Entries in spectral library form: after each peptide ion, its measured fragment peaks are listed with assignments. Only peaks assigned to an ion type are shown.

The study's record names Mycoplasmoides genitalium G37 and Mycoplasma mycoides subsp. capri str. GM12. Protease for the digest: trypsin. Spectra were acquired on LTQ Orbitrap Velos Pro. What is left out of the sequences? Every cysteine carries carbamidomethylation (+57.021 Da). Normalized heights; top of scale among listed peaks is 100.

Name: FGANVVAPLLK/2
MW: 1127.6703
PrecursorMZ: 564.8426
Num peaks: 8
470.341 17 y4+
489.258 35 b5+
640.428 100 y6+
642.345 6 b7-NH3+
659.346 8 b7+
739.514 20 y7+
853.517 12 y8+
982.603 7 b10+
Confidence in the match: secure